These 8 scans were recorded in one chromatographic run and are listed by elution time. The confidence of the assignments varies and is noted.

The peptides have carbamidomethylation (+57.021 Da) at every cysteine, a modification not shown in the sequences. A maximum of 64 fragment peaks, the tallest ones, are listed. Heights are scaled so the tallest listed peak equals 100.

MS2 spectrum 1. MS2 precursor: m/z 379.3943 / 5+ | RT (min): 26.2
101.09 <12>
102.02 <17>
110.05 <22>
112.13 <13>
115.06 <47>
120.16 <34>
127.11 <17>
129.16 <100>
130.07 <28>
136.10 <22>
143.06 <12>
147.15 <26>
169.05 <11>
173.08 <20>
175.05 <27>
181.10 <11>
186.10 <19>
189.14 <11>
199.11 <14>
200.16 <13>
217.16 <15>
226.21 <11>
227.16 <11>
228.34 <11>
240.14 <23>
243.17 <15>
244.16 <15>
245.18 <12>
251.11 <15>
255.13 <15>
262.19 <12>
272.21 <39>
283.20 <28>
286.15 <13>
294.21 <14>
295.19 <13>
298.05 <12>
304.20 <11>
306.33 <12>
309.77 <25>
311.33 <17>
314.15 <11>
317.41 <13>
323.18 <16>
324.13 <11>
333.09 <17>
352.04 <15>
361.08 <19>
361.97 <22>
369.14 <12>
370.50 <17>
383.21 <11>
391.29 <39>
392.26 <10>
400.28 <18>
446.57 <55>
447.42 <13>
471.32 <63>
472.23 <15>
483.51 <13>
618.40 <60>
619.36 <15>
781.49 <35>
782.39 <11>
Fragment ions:
147.15 → y1
294.21 → y2
391.29 → y3
446.57 → y7^2
240.14 → b2-NH3
101.09 → a1
129.16 → b2^2 or y1-H2O
120.16 → Imm-F
392.26 → y3 isotope
Candidate peptides:
1) QKM(ox)PEDGLSEDKKPFK (99%)
Calculated mass: 1891.9350 Da
Precursor error: +0.1 ppm
Bonds covered: 4 of 15
Protein match: Caldesmon 1 (Cald1, E9QA15)
Neutral mass: 1891.935 Da

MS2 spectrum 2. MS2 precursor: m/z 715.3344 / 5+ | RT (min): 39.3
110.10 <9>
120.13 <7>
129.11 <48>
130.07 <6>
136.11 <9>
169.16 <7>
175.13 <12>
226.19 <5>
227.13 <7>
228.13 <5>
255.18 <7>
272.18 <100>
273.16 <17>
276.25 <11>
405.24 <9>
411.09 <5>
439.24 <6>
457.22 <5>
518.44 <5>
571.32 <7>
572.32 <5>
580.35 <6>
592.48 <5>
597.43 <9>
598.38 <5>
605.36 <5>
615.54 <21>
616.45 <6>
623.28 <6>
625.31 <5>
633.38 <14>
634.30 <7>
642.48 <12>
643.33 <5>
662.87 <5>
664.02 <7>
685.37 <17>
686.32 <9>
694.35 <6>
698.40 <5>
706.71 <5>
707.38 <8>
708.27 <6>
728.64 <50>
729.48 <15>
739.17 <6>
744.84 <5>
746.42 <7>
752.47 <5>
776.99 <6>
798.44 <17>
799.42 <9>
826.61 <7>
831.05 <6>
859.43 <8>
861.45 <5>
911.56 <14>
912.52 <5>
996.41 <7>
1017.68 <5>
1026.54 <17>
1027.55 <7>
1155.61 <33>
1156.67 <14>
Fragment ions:
175.13 → y1
272.18 → y2
623.28 → y5
752.47 → y6
996.41 → y8
129.11 → b2^2
597.43 → b5
694.35 → b6
1017.68 → b9
615.54 → b11^2
664.02 → b12^2
728.64 → b13^2
826.61 → b15^2
255.18 → y2-NH3
605.36 → y5-H2O
110.10 → Imm-H
136.11 → Imm-Y
Candidate peptides:
1) KKVQIPVSHPDPEPVSDNEDDSYDEEVHDPR (99%)
Calculated mass: 3571.6339 Da
Precursor error: +0.5 ppm
Bonds covered: 13 of 30
Protein match: Tight junction protein 1 (Tjp1, P39447)
Neutral mass: 3571.636 Da

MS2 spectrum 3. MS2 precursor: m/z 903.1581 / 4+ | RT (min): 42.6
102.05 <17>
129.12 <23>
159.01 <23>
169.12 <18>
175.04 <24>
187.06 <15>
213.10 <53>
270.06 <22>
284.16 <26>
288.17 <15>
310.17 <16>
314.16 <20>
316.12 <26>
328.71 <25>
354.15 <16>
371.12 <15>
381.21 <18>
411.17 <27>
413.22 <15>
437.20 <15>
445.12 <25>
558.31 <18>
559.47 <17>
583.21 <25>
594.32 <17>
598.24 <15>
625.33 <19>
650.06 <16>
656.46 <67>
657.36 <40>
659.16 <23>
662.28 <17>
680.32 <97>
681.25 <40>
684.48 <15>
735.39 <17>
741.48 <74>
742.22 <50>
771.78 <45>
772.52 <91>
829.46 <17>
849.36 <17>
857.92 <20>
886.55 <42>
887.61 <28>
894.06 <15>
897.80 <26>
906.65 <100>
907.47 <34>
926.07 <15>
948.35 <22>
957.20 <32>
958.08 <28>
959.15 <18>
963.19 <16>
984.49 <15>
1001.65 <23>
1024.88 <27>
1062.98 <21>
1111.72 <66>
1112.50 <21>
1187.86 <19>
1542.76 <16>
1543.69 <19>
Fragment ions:
175.04 → y1
656.46 → y5
328.71 → y5^2
886.55 → y7
1001.65 → y8
594.32 → y10^2
1542.76 → y13
771.78 → y13^2
829.46 → y14^2
857.92 → y15^2
906.65 → y16^2
957.20 → y17^2
1062.98 → y19^2
1111.72 → y20^2
741.48 → y20^3
316.12 → b2
445.12 → b3
558.31 → b4
849.36 → b16^2
413.22 → y3-H2O
984.49 → y8-NH3
288.17 → a2
887.61 → y7 isotope
1543.69 → y13 isotope
Candidate peptides:
1) WEELSTSGSQPDAPPDTPGDPEEGEDTEPQKKR (99%)
Calculated mass: 3608.6027 Da
Precursor error: +0.2 ppm
Bonds covered: 15 of 32
Protein match: Bifunctional polynucleotide phosphatase/kinase (Pnkp, Q9JLV6)
Neutral mass: 3608.603 Da

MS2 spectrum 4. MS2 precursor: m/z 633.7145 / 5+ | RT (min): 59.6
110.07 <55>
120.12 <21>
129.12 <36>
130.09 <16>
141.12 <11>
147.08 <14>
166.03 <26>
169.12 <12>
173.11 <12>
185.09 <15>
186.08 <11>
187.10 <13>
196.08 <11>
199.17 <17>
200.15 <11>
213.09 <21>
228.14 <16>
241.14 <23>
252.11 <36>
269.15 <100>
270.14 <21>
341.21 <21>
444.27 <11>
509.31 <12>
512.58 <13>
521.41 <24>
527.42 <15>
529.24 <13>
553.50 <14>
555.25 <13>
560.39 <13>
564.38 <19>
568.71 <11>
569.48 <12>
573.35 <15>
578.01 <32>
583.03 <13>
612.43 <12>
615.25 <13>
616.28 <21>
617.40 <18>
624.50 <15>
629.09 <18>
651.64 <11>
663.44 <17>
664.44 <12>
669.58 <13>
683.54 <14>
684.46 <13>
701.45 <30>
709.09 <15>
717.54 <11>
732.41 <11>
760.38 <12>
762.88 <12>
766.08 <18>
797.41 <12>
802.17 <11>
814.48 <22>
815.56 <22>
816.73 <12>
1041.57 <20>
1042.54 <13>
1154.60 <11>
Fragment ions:
147.08 → y1
444.27 → y3
573.35 → y4
701.45 → y5
814.48 → y6
1041.57 → y8
521.41 → y8^2
1154.60 → y9
578.01 → y9^2
269.15 → b2
341.21 → b6^2
762.88 → b13^2
129.12 → y1-H2O
555.25 → y4-H2O
797.41 → y6-NH3
760.38 → b7-H2O
241.14 → a2 or b4^2
110.07 → Imm-H
1042.54 → y8 isotope
Candidate peptides:
1) MHPDLSPHLHTEECNVLINLLKECHK (99%)
Calculated mass: 3163.5365 Da
Precursor error: -0.1 ppm
Bonds covered: 10 of 25
Protein match: COX assembly mitochondrial protein 2 homolog (Cmc2, Q8K199)
Neutral mass: 3163.536 Da

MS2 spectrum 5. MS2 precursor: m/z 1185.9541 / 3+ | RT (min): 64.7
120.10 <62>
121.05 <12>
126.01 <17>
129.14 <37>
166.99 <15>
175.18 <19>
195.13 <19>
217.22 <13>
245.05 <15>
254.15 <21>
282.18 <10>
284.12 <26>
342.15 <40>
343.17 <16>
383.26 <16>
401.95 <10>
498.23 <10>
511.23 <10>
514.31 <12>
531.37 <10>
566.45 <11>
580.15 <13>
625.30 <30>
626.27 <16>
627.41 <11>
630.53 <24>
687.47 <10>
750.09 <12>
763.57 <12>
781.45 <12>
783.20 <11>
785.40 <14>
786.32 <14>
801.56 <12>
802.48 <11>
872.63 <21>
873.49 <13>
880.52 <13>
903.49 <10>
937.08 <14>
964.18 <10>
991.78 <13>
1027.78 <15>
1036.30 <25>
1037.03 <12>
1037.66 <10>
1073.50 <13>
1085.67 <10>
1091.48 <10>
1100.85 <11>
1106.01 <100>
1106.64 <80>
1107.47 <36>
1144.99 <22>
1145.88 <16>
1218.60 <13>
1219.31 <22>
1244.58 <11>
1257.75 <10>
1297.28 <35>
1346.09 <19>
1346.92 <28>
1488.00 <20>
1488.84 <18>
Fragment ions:
175.18 → y1
401.95 → y6^2
630.53 → y11^2
801.56 → y14^2
937.08 → y17^2
625.30 → y17^3
1036.30 → y19^2
1144.99 → y21^2
763.57 → y21^3
1218.60 → y22^2
1346.09 → y25^2
1073.50 → y30^3
1106.01 → y31^3
687.47 → y5-H2O
785.40 → y6-NH3
120.10 → Imm-F
Candidate peptides:
1) LKPPFPADVGVFGCPTTVANVETVAVSPTICRR (90%)
Calculated mass: 3554.8378 Da
Precursor error: +0.8 ppm
Bonds covered: 11 of 32
Protein match: NADH dehydrogenase [ubiquinone] flavoprotein 1, mitochondrial (Ndufv1, Q91YT0)
Neutral mass: 3554.840 Da

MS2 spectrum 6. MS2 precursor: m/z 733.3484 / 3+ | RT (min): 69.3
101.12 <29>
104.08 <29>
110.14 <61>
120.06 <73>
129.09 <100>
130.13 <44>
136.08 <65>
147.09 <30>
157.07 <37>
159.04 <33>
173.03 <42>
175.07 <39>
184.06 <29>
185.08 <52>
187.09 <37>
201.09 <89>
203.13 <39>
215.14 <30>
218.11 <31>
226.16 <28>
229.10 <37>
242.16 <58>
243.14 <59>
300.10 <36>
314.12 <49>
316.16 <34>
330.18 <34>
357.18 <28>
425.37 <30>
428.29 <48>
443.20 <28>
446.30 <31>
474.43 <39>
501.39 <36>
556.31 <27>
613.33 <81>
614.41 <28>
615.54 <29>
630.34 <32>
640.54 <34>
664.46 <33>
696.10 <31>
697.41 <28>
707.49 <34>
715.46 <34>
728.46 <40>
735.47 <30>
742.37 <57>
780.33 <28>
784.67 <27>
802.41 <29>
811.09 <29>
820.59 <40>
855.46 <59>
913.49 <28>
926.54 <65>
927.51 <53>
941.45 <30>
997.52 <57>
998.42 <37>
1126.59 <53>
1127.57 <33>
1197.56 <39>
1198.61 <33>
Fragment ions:
147.09 → y1
218.11 → y2
613.33 → y5
742.37 → y6
855.46 → y7
926.54 → y8
997.52 → y9
1126.59 → y10
1197.56 → y11
443.20 → y12^3
728.46 → y13^2
820.59 → y15^2
187.09 → b2
300.10 → b3
428.29 → b4
630.34 → b6
129.09 → y1-H2O
159.04 → a2
784.67 → b15-H2O^2 or y14^2
104.08 → Imm-M
110.14 → Imm-H
614.41 → y5 isotope
998.42 → y9 isotope
1127.57 → y10 isotope
1198.61 → y11 isotope
Candidate peptides:
1) ADIQMALEEAEAALEHEEAK (99%)
Calculated mass: 2197.0209 Da
Precursor error: +1.1 ppm
Bonds covered: 16 of 19
Protein match: Myosin-3 (Myh3, P13541)
Neutral mass: 2197.023 Da

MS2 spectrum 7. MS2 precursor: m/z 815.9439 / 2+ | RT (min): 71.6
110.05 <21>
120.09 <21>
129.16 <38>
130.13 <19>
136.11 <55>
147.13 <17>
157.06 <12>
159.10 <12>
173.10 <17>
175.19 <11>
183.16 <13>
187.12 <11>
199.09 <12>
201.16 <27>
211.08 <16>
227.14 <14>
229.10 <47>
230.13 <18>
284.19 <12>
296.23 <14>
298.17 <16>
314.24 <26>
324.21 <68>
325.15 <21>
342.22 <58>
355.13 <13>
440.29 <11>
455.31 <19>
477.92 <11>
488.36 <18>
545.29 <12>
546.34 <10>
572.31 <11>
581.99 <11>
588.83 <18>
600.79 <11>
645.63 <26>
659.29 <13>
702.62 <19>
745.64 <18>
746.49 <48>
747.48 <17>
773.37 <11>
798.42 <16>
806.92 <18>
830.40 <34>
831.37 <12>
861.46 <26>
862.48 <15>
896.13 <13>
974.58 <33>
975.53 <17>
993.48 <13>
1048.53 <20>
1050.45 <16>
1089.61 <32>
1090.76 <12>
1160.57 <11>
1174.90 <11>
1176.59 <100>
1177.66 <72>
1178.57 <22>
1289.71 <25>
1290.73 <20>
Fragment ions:
147.13 → y1
546.34 → y4
659.29 → y5
746.49 → y6
861.46 → y7
974.58 → y8
1089.61 → y9
545.29 → y9^2
1176.59 → y10
588.83 → y10^2
1289.71 → y11
645.63 → y11^2
745.64 → y13^2
229.10 → b2
342.22 → b3
455.31 → b4
129.16 → y1-H2O
211.08 → b2-H2O
324.21 → b3-H2O
201.16 → a2
314.24 → a3
806.92 → precursor-H2O^2
159.10 → Imm-W
747.48 → y6 isotope
862.48 → y7 isotope
975.53 → y8 isotope
1090.76 → y9 isotope
1177.66 → y10 isotope
1290.73 → y11 isotope
Candidate peptides:
1) (ac)-VSLISDLDSLRGWK (99%)
Calculated mass: 1629.8726 Da
Precursor error: +0.4 ppm
Bonds covered: 11 of 13
Neutral mass: 1629.873 Da

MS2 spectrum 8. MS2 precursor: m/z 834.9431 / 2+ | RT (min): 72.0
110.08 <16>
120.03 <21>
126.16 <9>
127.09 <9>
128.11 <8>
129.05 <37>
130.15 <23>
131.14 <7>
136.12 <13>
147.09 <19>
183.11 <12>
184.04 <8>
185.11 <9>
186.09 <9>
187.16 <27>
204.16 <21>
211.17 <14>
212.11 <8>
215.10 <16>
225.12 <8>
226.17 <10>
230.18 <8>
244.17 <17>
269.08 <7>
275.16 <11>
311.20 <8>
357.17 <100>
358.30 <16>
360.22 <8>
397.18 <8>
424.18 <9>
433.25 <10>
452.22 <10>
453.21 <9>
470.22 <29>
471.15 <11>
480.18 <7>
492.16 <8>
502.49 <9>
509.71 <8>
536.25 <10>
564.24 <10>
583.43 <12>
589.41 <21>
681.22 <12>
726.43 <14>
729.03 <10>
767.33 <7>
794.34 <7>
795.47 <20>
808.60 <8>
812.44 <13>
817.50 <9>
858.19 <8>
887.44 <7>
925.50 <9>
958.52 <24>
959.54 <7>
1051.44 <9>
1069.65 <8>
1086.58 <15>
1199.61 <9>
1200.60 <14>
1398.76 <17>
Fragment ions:
147.09 → y1
204.16 → y2
1199.61 → y12
187.16 → b2
470.22 → b5
129.05 → y1-H2O
186.09 → y2-H2O
244.17 → y3-NH3
357.17 → y4-H2O
452.22 → b5-H2O
794.34 → b8-NH3
358.30 → y4-H2O isotope
471.15 → b5 isotope
Candidate peptides:
1) DASPVVIEPSSVLNGGK (80%)
2) anything else (20%)
Neutral mass: 1667.872 Da

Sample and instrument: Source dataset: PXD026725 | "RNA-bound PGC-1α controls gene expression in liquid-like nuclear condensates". Material from Mus musculus was analysed. Cleavage enzyme: trypsin. Fragment masses are of low resolution, good to about 0.5 m/z.